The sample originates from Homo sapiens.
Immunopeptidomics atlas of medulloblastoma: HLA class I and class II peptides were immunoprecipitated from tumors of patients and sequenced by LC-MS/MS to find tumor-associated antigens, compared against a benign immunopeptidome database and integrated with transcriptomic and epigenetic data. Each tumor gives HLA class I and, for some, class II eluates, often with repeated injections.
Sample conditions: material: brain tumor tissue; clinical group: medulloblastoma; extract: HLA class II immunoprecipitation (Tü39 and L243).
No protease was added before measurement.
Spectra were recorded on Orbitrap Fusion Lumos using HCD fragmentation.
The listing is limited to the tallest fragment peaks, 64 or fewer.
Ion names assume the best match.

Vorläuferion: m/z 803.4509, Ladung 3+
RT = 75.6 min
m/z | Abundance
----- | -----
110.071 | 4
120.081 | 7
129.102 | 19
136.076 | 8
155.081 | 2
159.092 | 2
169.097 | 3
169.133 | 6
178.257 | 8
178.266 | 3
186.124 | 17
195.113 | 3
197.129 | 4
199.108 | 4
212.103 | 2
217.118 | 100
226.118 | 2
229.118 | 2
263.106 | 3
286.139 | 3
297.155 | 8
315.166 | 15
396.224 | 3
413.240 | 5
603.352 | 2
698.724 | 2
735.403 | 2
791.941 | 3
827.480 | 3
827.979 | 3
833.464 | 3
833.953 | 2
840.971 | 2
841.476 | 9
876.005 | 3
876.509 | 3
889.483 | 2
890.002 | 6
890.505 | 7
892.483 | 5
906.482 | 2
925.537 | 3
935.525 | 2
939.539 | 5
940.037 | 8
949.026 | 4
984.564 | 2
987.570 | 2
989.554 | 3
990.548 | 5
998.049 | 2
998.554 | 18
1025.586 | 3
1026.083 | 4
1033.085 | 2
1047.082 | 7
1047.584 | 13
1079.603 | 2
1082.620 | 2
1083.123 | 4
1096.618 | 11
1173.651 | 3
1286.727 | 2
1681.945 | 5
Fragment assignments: {"y2 +PT": 217.118, "y4 +PV": 413.240, "y18(2+)": 1047.584, "b2 +GK": 186.124, "b3 +E": 315.166, "b15(2+)": 892.483, "b16(2+) +L": 949.026, "b17(2+) +V": 998.554, "b18(2+) +P": 1047.082, "b19(2+) +V": 1096.618, "y2-H2O": 199.108, "y14-NH3": 1681.945, "y14-H2O(2+)": 840.971, "y14-NH3(2+)": 841.476, "y17-NH3(2+)": 990.548, "b2-NH3": 169.097, "b3-H2O": 297.155, "b5-H2O(2+)": 226.118, "b17-H2O(2+)": 989.554, "internal PG": 155.081, "internal VP-CO": 169.133, "internal VP": 197.129, "internal VE": 229.118, "internal PGLQ": 396.224, "Imm-F": 120.081, "Imm-W": 159.092}
Likeliest peptide: GKEPGLQIWRVEKFDLVPVPT
Estimated confidence: 90%
Modifications: none
Intensity explained: 65%
Bond coverage: 7 of 20
From protein: Gelsolin (GSN, P06396)
Residues: 63-83
Neutral mass: 2407.331 Da